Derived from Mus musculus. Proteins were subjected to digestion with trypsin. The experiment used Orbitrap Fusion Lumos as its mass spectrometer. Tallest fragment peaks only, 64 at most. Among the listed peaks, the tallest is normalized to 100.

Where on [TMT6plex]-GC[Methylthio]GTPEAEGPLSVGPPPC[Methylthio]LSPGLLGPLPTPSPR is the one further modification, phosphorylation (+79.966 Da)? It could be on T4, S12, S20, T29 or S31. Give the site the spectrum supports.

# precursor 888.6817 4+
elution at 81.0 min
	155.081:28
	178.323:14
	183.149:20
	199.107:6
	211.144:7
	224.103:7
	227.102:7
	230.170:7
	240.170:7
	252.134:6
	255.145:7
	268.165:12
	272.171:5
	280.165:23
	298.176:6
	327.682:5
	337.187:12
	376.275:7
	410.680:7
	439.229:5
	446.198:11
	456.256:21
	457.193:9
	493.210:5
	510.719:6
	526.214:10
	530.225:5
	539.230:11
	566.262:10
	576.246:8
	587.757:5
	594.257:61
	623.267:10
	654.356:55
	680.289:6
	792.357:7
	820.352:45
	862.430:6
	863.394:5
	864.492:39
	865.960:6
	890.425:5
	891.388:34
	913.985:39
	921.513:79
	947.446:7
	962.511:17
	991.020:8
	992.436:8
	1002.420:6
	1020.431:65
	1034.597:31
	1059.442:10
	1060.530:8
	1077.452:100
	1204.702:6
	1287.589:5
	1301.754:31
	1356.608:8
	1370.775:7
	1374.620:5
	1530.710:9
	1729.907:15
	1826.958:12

The position is S20, as in [TMT6plex]-GC[Methylthio]GTPEAEGPLSVGPPPC[Methylthio]LS[Phospho]PGLLGPLPTPSPR. Agreement with b12 at 1374.620 and b14 at 1530.710 is found for S20 but not for S12. Take y6 at 654.356, y8 at 864.492 and y9 at 921.513: this evidence fits S20 and not T29. Localization to S20 is in line with y6 at 654.356, y8 at 864.492 and y9 at 921.513; localization to S31 is not.

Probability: 0.99
Interpreted peaks: int GP at 155.08; int PL-CO at 183.15; int TP at 199.11; int PL at 211.14; int PE at 227.10; whole tag at 230.17; int GPP at 252.13; y2-NH3 at 255.15; int GPL at 268.17; y2 at 272.17; int PLS-H2O at 280.17; int PLS at 298.18; y6^2 at 327.68; y4-NH3 at 439.23; y4 at 456.26; int PPC[Methylthio]L at 457.19; b3 at 493.21; a4 at 566.26; b4-H2O at 576.25; b4 at 594.26; y6 at 654.36; a6 at 792.36; b6 at 820.35; a7 at 863.39; y8 at 864.49; b7 at 891.39; y18-H3PO4^2 at 913.99; y9 at 921.51; y19-H3PO4^2 at 962.51; y20-H3PO4^2 at 991.02; a8 at 992.44; b8-H2O at 1002.42; b8 at 1020.43; y10 at 1034.60; b9-H2O at 1059.44; b9 at 1077.45; y12 at 1204.70; b11 at 1287.59; y13 at 1301.75; b12-H2O at 1356.61; y14-H3PO4 at 1370.78; b12 at 1374.62; b14 at 1530.71; y17-H3PO4 at 1729.91; y18-H3PO4 at 1826.96